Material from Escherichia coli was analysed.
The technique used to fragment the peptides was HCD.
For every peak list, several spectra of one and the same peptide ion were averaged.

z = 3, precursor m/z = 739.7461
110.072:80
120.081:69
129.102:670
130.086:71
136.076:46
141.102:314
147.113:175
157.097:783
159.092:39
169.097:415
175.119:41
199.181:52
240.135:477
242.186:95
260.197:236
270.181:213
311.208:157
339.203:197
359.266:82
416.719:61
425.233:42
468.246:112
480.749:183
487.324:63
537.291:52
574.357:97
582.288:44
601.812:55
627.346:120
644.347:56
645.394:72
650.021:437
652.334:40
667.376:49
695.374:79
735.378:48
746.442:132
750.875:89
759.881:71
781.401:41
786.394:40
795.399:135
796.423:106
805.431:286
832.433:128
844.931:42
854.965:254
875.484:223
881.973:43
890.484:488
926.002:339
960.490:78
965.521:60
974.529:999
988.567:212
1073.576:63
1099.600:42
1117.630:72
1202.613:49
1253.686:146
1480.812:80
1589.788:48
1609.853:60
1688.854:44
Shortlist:
- (+43.01)-LIPAAVEGGLHQIETASGAVLK (99%)
Modifications: carbamylation on the N-terminus; Molecular formula: C98H165N27O31; Intensity explained: 80%; Bonds covered: 17 of 21; Source protein: Alkyl hydroperoxide reductase subunit F (ahpF, P35340)
Peak annotations: 147.113 (y1), 260.197 (y2), 359.266 (y3), 487.324 (y5), 574.357 (y6), 645.394 (y7), 746.442 (y8), 875.484 (y9), 988.567 (y10), 1253.686 (y12), 627.346 (y12^2), 1480.812 (y15), 1609.853 (y16), 805.431 (y16^2), 854.965 (y17^2), 890.484 (y18^2), 926.002 (y19^2), 974.529 (y20^2), 650.021 (y20^3), 157.097 (b1), 270.181 (b2), 130.086 (y1-NH3), 1099.600 (y11-NH3), 796.423 (y16-H2O^2), 881.973 (y18-NH3^2), 965.521 (y20-H2O^2), 129.102 (a1), 242.186 (a2), 141.102 (int(PA-CO)), 169.097 (int(PA)), 240.135 (int(PAA)), 339.203 (int(PAAV)), 468.246 (int(PAAVE)), 110.072 (imm H)